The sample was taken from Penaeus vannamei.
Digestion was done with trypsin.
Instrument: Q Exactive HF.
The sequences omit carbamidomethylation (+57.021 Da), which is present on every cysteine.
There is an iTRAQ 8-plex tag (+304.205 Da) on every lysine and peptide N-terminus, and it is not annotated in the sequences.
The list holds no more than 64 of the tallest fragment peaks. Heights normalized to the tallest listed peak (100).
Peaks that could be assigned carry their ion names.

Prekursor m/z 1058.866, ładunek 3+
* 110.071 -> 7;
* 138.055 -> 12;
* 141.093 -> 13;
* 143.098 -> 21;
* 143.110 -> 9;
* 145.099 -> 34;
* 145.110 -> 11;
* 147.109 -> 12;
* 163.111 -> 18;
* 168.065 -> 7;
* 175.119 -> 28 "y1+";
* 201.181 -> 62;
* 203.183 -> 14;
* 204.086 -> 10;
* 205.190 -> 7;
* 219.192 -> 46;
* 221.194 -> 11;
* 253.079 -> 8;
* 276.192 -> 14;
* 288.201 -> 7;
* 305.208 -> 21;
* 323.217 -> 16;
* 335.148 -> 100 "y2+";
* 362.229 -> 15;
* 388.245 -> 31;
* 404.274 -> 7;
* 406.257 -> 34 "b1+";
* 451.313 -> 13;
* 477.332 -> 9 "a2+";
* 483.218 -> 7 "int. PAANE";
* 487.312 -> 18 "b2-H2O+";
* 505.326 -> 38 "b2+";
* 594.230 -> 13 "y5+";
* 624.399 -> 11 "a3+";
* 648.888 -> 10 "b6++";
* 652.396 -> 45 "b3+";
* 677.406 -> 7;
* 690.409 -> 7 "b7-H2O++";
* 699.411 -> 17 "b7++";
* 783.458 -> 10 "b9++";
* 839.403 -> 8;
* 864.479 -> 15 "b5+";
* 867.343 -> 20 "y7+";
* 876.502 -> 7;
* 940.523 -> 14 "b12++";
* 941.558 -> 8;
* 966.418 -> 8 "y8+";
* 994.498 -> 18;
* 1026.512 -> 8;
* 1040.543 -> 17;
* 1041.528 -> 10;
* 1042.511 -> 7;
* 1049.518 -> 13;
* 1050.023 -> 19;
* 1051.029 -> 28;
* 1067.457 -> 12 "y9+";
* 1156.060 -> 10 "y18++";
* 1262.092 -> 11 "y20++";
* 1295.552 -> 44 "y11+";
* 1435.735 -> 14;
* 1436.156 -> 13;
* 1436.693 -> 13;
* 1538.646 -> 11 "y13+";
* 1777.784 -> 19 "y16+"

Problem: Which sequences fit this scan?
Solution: TVFPDKTPAANEPMTVCISGDCR
Estimated probability: 0.99

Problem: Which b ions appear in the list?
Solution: b1, b2, b3, b5, b6, b7, b9 and b12.